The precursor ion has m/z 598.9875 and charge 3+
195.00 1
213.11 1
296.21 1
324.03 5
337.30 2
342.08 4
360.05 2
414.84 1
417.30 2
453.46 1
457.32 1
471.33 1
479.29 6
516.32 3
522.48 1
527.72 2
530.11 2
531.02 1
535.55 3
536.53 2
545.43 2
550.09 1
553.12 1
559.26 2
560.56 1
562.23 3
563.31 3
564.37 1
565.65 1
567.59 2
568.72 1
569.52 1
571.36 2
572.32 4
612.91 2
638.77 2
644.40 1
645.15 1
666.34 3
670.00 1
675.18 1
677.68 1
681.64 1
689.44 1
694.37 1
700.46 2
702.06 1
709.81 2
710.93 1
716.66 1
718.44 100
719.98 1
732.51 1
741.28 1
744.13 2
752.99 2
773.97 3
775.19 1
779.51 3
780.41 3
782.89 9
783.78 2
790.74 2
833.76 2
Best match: MDIAVSYTVPC(+57.02)AVKIK - 0.70
Observed mass: 1793.941 Da
Marked peaks:
195.00 1 unknown
213.11 1 unknown
296.21 1 unknown
324.03 5 unknown
337.30 2 unknown
342.08 4 b3-18
360.05 2 b3
414.84 1 unknown
417.30 2 unknown
453.46 1 unknown
457.32 1 unknown
471.33 1 unknown
479.29 6 unknown
516.32 3 unknown
522.48 1 unknown
527.72 2 unknown
530.11 2 unknown
531.02 1 unknown
535.55 3 unknown
536.53 2 unknown
545.43 2 unknown
550.09 1 unknown
553.12 1 unknown
559.26 2 unknown
560.56 1 unknown
562.23 3 unknown
563.31 3 unknown
564.37 1 unknown
565.65 1 unknown
567.59 2 unknown
568.72 1 unknown
569.52 1 unknown
571.36 2 unknown
572.32 4 unknown
612.91 2 unknown
638.77 2 unknown
644.40 1 unknown
645.15 1 unknown
666.34 3 unknown
670.00 1 unknown
675.18 1 unknown
677.68 1 unknown
681.64 1 unknown
689.44 1 unknown
694.37 1 unknown
700.46 2 unknown
702.06 1 unknown
709.81 2 unknown
710.93 1 unknown
716.66 1 unknown
718.44 100 y6 or y13^2
719.98 1 unknown
732.51 1 unknown
741.28 1 unknown
744.13 2 unknown
752.99 2 unknown
773.97 3 unknown
775.19 1 unknown
779.51 3 unknown
780.41 3 b7
782.89 9 unknown
783.78 2 unknown
790.74 2 unknown
833.76 2 unknown

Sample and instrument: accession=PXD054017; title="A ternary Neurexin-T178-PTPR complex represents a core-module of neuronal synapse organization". Species in the dataset: Mus musculus and Rattus norvegicus. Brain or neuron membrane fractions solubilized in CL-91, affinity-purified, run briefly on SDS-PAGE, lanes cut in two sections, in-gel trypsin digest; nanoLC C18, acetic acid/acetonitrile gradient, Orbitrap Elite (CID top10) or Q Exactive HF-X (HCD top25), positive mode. Recorded for this sample: material: brain membrane fraction; treatment: affinity purification with anti-NRX1A; method: Orbitrap Elite, CID top10. Peptides were produced with trypsin as the protease. Spectra were acquired by CID fragmentation. MS2 resolution: low (0.5 m/z tolerance).